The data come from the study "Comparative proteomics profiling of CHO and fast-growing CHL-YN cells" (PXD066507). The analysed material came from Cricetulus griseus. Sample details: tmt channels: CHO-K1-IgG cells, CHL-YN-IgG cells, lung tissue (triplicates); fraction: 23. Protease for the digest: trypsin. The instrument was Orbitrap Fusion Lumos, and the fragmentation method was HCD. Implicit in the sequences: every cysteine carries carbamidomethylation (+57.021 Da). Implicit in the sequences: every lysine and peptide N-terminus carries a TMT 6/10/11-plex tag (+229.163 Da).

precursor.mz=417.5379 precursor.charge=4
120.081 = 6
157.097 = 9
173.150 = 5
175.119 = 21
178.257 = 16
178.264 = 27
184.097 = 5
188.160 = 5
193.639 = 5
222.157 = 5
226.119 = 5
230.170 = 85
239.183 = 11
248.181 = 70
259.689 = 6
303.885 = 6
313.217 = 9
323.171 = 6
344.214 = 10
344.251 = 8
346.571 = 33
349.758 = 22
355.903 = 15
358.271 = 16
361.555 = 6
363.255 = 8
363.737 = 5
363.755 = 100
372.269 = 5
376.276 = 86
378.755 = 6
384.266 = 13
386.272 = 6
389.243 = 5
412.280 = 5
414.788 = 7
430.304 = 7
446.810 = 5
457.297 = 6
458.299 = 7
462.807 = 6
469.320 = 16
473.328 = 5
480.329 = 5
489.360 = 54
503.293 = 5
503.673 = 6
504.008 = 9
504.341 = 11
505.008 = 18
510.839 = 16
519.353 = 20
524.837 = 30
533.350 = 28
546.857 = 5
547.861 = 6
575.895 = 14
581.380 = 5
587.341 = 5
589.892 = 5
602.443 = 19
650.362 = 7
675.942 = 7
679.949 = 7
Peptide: RKPPQLLK - 99%
Modifications: only the fixed ones
Calculated monoisotopic mass: 1666.1226 Da
Explained intensity: 49%
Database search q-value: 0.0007
Observed mass: 1666.122 Da
Order not fixed by the main ion series: none
What each peak is:
193.639 → b1++
226.119 → int(PQ)
230.170 → whole tag
313.217 → b4+++
323.171 → int(PPQ)
355.903 → b5+++
363.755 → b2-NH3++
372.269 → b2++
376.276 → y1+
386.272 → b1+
412.280 → b3-NH3++
462.807 → y6++
469.320 → b4++
489.360 → y2+
524.837 → b5-NH3++
533.350 → b5++
581.380 → b6-NH3++
589.892 → b6++
602.443 → y3+